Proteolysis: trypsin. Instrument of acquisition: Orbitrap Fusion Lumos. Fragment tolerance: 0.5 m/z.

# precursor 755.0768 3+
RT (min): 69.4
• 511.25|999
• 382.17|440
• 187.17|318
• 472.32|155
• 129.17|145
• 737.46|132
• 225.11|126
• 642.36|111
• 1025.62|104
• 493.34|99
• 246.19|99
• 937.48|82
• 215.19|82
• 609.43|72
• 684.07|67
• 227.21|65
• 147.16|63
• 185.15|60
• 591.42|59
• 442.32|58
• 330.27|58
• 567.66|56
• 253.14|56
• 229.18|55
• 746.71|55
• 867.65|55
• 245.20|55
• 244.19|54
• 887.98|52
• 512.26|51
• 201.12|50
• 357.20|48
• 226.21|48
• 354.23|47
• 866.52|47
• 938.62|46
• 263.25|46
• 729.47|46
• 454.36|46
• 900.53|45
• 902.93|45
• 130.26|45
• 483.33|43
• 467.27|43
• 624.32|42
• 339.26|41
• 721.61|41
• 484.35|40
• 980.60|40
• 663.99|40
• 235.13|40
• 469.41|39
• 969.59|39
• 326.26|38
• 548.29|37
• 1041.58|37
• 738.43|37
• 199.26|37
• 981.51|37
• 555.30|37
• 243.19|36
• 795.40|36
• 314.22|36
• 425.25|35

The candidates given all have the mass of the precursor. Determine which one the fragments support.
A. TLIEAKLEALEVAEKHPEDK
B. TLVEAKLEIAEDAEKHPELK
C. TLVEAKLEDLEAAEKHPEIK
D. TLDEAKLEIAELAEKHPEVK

Choice D (TLDEAKLEIAELAEKHPEVK). Looking at matched b and y ions, we get 6 for A, 7 for B, 8 for C and 15 for D.

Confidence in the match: almost certain
Peak assignments: {"129.17": "y1-H2O", "147.16": "y1", "187.17": "a2", "215.19": "b2", "229.18": "y2-NH3", "246.19": "y2", "330.27": "b3", "454.36": "y4-H2O", "472.32": "y4", "609.43": "y5", "663.99": "b12++", "737.46": "y6", "738.43": "y6 isotope", "866.52": "y7", "867.65": "y15++", "900.53": "b8", "937.48": "y8", "938.62": "y8 isotope"}